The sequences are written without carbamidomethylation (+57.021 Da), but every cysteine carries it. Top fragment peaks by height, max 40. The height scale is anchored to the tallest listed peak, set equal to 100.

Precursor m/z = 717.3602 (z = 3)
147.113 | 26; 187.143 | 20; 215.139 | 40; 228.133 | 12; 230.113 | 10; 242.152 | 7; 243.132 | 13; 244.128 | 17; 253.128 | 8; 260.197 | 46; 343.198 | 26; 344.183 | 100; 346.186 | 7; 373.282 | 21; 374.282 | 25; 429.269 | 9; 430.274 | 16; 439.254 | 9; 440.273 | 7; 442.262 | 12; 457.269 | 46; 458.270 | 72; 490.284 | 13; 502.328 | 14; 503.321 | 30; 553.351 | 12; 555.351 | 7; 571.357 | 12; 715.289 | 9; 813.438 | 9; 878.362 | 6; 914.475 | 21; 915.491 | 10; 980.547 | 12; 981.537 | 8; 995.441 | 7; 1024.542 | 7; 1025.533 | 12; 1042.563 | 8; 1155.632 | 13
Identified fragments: y1 at 147.113, y2 at 244.128, y3 at 343.198, y4 at 442.262, y5 at 555.351, y7 at 813.438, y8 at 914.475, y10 at 1155.632, b2 at 230.113, b10 at 995.441, y9-H2O at 1024.542, y9-NH3 at 1025.533, b8-H2O at 715.289, b9-H2O at 878.362
Ranked matches:
1) TQGGSQSSYVLQTEELVVN[-17.0265]K - 0.40
2) another sequence or form - 0.60
Measured neutral mass: 2149.059 Da

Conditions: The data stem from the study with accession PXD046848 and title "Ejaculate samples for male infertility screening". Species: Homo sapiens. Recorded for this sample: material: whole ejaculate; clinical group: healthy normozoospermic fertile. Digestion protease: trypsin. The data come from Q Exactive HF.